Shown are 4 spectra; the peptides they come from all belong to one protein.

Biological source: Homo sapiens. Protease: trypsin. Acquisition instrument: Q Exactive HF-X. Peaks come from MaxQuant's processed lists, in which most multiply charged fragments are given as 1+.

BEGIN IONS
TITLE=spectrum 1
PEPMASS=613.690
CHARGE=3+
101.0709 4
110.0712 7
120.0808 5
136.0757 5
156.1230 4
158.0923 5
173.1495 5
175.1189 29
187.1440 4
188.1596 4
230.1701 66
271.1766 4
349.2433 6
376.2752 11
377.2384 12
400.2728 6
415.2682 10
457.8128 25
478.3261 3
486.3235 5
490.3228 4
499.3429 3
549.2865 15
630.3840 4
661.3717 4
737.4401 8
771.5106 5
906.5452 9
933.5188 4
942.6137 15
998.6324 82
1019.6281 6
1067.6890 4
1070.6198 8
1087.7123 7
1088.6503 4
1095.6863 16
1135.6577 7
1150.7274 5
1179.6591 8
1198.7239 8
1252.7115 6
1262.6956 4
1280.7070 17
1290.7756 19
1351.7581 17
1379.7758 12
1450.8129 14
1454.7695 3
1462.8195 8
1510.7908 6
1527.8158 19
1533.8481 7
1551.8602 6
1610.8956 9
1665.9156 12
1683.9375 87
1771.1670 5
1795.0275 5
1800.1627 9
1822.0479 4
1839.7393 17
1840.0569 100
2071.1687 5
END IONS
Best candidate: (+229.16)-FGDK(+229.16)LC(+57.02)TVATLR 99%
Peaks accounted for:
230.1701 → whole tag
175.1189 → y1
1290.7756 → y9
1280.7070 → b7
549.2865 → b3
1450.8129 → b9
377.2384 → b1
1379.7758 → b8
906.5452 → b4
1179.6591 → b6
1462.8195 → y11
1533.8481 → b10-H2O
1019.6281 → b5
349.2433 → a1
1252.7115 → a7
1551.8602 → b10
158.0923 → y1-NH3
120.0808 → immonium F
1262.6956 → b7-H2O
271.1766 → y2-NH3
933.5188 → y8

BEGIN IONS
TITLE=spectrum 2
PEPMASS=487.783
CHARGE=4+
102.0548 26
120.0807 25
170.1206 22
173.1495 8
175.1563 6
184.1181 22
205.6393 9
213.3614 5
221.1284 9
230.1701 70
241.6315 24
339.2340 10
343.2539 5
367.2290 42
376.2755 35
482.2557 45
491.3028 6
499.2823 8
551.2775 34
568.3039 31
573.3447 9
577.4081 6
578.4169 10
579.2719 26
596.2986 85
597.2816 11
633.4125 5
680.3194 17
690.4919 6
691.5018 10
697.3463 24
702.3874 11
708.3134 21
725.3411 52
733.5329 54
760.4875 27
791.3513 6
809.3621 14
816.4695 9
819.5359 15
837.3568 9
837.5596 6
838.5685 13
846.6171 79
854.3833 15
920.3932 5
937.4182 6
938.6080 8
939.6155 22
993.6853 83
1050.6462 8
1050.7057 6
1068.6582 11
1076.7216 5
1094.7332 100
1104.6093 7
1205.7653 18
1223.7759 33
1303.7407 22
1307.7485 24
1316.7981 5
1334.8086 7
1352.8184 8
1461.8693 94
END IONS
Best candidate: (+229.16)-HDNEETFLK(+229.16)K(+229.16) 99%
Peaks accounted for:
1094.7332 → y5
596.2986 → b3
993.6853 → y4
846.6171 → y3
230.1701 → whole tag
733.5329 → y2
725.3411 → b4
482.2557 → b2
367.2290 → b1
376.2755 → y1
1223.7759 → y6
568.3039 → a3
579.2719 → b3-NH3
102.0548 → immonium E
120.0807 → immonium F
697.3463 → a4
241.6315 → b2^2
184.1181 → b1^2
708.3134 → b4-NH3
1205.7653 → y6-H2O
854.3833 → b5
339.2340 → a1
837.3568 → b5-NH3
1352.8184 → y7
1334.8086 → y7-H2O
937.4182 → b6-H2O
1076.7216 → y5-H2O

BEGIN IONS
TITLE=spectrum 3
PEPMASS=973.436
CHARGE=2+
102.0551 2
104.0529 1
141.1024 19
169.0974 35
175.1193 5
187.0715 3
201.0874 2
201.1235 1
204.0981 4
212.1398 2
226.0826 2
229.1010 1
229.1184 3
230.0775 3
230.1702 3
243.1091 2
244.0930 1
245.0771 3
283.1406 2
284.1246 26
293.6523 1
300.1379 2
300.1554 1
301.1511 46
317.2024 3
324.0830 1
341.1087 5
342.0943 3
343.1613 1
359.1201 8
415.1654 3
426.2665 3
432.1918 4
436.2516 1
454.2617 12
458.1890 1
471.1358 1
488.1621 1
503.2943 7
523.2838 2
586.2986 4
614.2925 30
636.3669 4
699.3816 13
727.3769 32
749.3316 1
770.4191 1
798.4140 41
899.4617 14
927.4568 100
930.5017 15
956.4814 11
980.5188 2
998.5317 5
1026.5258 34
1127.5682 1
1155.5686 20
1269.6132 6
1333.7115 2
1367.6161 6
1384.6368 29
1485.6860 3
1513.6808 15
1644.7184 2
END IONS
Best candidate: (+229.16)-SHC(+57.02)IAEVENDEMPAD 90%
Peaks accounted for:
927.4568 → b6
798.4140 → b5
169.0974 → internal PA
1026.5258 → b7
727.3769 → b4
614.2925 → b3
1384.6368 → b10
284.1246 → y3-H2O
1155.5686 → b8
141.1024 → internal PA-CO
1513.6808 → b11
899.4617 → a6
699.3816 → a4
454.2617 → b2
359.1201 → internal END
1367.6161 → b10-NH3
1269.6132 → b9
341.1087 → internal END-H2O
998.5317 → a7
586.2986 → a3
230.0775 → internal ND
229.1184 → internal EV
245.0771 → internal DE
415.1654 → y4-H2O
426.2665 → a2
230.1702 → whole tag
1485.6860 → a11
317.2024 → b1
187.0715 → y2-H2O
1644.7184 → b12
226.0826 → internal EN-H2O
102.0551 → immonium E
300.1379 → internal MPA
201.0874 → internal AE
458.1890 → internal VEND
229.1010 → internal MP
1127.5682 → a8
343.1613 → internal VEN
244.0930 → internal EN
770.4191 → a5
300.1554 → internal AEV
104.0529 → immonium M
201.1235 → internal EV-CO
436.2516 → b2-H2O
488.1621 → internal ENDE

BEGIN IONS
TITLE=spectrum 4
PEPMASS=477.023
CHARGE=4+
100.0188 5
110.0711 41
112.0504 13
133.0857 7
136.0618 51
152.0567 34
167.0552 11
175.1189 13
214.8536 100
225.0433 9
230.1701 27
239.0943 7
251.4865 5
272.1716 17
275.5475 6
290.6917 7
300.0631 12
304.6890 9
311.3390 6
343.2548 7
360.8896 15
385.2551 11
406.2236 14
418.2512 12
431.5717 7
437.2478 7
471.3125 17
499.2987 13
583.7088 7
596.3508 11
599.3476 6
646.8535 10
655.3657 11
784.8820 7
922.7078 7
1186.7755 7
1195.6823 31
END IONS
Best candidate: (+229.16)-LQHK(+229.16)DDNPNLPR 99%
Peaks accounted for:
110.0711 → immonium H
1195.6823 → b6
230.1701 → whole tag
272.1716 → y2
471.3125 → b2
360.8896 → b5^3
499.2987 → y4
175.1189 → y1
596.3508 → y5
385.2551 → y3
655.3657 → b7^2
646.8535 → b7-NH3^2
304.6890 → b3^2
437.2478 → b7^3
343.2548 → b1

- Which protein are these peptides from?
  Albumin (ALB, P02768).

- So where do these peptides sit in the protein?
  FGDKLCTVATLR (94-105), LQHKDDNPNLPR (127-138), HDNEETFLKK (152-161), SHCIAEVENDEMPAD (311-325).

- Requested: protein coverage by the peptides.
  Of 609 residues, they cover 49 (8%).